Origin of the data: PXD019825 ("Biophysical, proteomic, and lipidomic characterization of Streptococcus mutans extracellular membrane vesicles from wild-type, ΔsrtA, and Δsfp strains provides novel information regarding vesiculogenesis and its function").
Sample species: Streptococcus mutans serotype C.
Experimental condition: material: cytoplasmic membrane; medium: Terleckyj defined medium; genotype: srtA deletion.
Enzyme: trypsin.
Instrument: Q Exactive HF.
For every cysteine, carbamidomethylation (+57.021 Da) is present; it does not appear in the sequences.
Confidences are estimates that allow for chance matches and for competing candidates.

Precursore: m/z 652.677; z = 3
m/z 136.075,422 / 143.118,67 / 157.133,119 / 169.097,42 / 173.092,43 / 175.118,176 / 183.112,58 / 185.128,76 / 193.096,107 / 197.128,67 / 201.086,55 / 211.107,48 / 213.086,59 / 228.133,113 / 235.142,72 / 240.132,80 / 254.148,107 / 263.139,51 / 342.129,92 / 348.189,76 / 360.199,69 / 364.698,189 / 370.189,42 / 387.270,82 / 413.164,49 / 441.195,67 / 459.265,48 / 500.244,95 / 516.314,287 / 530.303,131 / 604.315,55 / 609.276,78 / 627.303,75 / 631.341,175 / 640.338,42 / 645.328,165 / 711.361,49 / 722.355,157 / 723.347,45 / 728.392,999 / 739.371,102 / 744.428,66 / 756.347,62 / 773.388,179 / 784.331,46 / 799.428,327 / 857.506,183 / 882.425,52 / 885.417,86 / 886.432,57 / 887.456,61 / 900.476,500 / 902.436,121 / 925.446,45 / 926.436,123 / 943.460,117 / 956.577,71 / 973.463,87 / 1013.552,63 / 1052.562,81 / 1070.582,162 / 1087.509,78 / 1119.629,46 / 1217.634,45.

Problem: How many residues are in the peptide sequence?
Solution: A total of 19 residues.

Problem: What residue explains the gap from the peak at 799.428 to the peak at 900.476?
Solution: Here the gap is 101.048, a match for threonine (T) with its residue mass of 101.048.

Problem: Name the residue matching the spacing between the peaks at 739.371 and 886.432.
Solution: Delta = 147.061; match: phenylalanine (F) (residue mass 147.068).

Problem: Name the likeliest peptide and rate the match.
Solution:
1. LNTGNPAAFGLTAPDEVIR 99%

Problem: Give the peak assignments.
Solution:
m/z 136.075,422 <?> / 143.118,67 <?> / 157.133,119 <?> / 169.097,42 <int. PA> / 173.092,43 <int. TA> / 175.118,176 <y_1> / 183.112,58 <?> / 185.128,76 <?> / 193.096,107 <?> / 197.128,67 <?> / 201.086,55 <?> / 211.107,48 <b_2-NH3> / 213.086,59 <int. PD> / 228.133,113 <b_2> / 235.142,72 <?> / 240.132,80 <int. PAA> / 254.148,107 <?> / 263.139,51 <?> / 342.129,92 <int. PDE> / 348.189,76 <?> / 360.199,69 <?> / 364.698,189 <y_6^2+> / 370.189,42 <?> / 387.270,82 <y_3> / 413.164,49 <int. APDE> / 441.195,67 <int. PDEV> / 459.265,48 <?> / 500.244,95 <b_5> / 516.314,287 <y_4> / 530.303,131 <?> / 604.315,55 <?> / 609.276,78 <?> / 627.303,75 <?> / 631.341,175 <y_5> / 640.338,42 <?> / 645.328,165 <?> / 711.361,49 <y_6-NH3> / 722.355,157 <?> / 723.347,45 <?> / 728.392,999 <y_6> / 739.371,102 <b_8> / 744.428,66 <?> / 756.347,62 <?> / 773.388,179 <?> / 784.331,46 <?> / 799.428,327 <y_7> / 857.506,183 <?> / 882.425,52 <?> / 885.417,86 <?> / 886.432,57 <b_9> / 887.456,61 <?> / 900.476,500 <y_8> / 902.436,121 <?> / 925.446,45 <b_10-H2O> / 926.436,123 <b_10-NH3> / 943.460,117 <b_10> / 956.577,71 <?> / 973.463,87 <?> / 1013.552,63 <y_9> / 1052.562,81 <y_10-H2O> / 1070.582,162 <y_10> / 1087.509,78 <?> / 1119.629,46 <?> / 1217.634,45 <?>.

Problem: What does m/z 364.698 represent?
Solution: You are looking at y_6^2+ at m/z 364.698, which corresponds to the last 6 residues (PDEVIR), charge 2+.

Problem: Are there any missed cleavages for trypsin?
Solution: None present.

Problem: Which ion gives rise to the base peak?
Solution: At m/z 728.392 the ion is y_6, which denotes the last 6 residues (PDEVIR), charge 1+.

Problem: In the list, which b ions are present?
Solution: b2, b5, b8, b9 and b10.